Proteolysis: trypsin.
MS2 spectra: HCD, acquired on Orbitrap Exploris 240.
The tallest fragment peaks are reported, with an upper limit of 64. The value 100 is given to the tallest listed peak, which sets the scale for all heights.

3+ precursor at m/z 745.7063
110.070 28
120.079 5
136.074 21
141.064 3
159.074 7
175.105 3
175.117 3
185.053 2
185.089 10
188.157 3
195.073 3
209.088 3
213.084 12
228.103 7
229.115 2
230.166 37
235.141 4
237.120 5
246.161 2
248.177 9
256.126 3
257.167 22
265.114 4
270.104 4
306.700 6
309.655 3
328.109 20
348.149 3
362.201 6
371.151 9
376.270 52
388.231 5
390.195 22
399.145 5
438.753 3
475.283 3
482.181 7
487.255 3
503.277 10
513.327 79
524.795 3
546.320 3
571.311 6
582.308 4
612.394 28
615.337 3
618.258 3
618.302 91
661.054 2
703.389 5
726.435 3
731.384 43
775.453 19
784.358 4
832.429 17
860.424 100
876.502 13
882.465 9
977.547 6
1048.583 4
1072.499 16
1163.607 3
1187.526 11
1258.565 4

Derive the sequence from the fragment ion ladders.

The precursor appears at m/z 745.7063 with charge 3+; its neutral mass is 2234.097 Da.

y series, read from the C-terminus, starting from water plus a proton (19.018):
y1 376.270: +357.252 = K(+229.16)
y2 513.327: +137.057 = H
y3 612.394: +99.067 = V
y4 775.453: +163.059 = Y
y5 876.502: +101.049 = T
y6 977.547: +101.045 = T
y7 1048.583: +71.036 = A
y8 1163.607: +115.024 = perhaps D
Step from the final y ion to the whole peptide (MH+): 1071.50 = a stretch that the mass alone does not identify

b series | from N-terminus | start H+ (1.007):
b1 390.195: +389.188 = C(+57.02) with the terminal +229.16
b2 503.277: +113.082 = L/I
b3 618.302: +115.025 = D
b4 731.384: +113.082 = L/I
b5 860.424: +129.040 = E
b7 1072.499: +212.075 = a gap that fits D + P (order open)
b8 1187.526: +115.027 = perhaps D
b9 1258.565: +71.039 = A

These steps get as far as [TMT6plex]-C[Carbamidomethyl]LDLE<gap 212.075><gap 115.027>ATTYVHK[TMT6plex], leaving the gaps open. Leu and Ile weigh the same, so both are written L.

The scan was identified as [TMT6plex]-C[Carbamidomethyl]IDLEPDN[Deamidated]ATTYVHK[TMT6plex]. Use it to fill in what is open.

212.075 Da is PD, whose residues add up to 212.080.
115.027 Da is N[Deamidated], whose residues add up to 115.027.
Whole peptide: calculated 2234.129 Da, measured 2234.097.

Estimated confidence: 99%
Marked peaks: 110.070 (H immonium) | 136.074 (Y immonium) | 185.089 (int. PD-CO) | 213.084 (int. PD) | 229.115 (int. ID) | 230.166 (whole tag) | 237.120 (int. TY-CO) | 257.167 (y2(2+)) | 265.114 (int. TY) | 306.700 (y3(2+)) | 328.109 (int. PDN[Deamidated]) | 362.201 (a1) | 376.270 (y1) | 388.231 (y4(2+)) | 390.195 (b1) | 399.145 (int. PDN[Deamidated]A) | 438.753 (y5(2+)) | 475.283 (a2) | 503.277 (b2) | 513.327 (y2) | 524.795 (y7(2+)) | 582.308 (y8(2+)) | 612.394 (y3) | 618.302 (b3) | 703.389 (a4) | 731.384 (b4) | 775.453 (y4) | 832.429 (a5) | 860.424 (b5) | 876.502 (y5) | 977.547 (y6) | 1048.583 (y7) | 1072.499 (b7) | 1163.607 (y8) | 1187.526 (b8) | 1258.565 (b9)